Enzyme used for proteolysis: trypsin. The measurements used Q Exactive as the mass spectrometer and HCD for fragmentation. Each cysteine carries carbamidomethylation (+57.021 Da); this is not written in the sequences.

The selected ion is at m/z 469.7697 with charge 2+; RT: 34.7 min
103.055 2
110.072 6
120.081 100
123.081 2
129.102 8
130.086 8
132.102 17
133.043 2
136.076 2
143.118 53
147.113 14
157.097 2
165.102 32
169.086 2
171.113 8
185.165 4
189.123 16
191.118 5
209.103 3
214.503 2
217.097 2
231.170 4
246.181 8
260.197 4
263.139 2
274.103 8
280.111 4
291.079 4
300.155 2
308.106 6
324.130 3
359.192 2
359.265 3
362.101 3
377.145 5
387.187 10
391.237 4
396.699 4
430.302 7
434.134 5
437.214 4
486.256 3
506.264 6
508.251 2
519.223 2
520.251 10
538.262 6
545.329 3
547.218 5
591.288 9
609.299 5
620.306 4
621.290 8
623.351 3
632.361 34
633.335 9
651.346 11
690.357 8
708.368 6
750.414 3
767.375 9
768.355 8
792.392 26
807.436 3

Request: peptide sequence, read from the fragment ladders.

The precursor, m/z 469.7697 with charge state 2+, has neutral mass 937.525 Da.

Series: b; read from: N-terminus; start: a proton (1.007):
b(n) 324.130: +323.123 = a mass that would fit H + W
b(n) 437.214: +113.084 = L/I
b(n) 538.262: +101.048 = T
b(n) 651.346: +113.084 = L/I
b(n) 750.414: +99.068 = V
b(n) 807.436: +57.022 = G
Remainder from the last b ion to MH+ minus water: 113.09 = L/I

Putting the steps together: [gap 323.123]LTLVGL. This is not a full sequence. Mass does not tell L from I, so L stands for either.

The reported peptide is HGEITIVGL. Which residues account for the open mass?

323.123 Da is HGE, whose residues add up to 323.123.
Total: 937.523 Da calculated, 937.525 Da from the precursor.

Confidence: high
Labelled peaks:
- 110.07: immonium H
- 132.10: y1
- 171.11: y2-H2O
- 189.12: y2
- 324.13: b3
- 437.21: b4
- 520.25: b5-H2O
- 538.26: b5
- 623.35: a6
- 633.34: b6-H2O
- 651.35: b6
- 750.41: b7
- 807.44: b8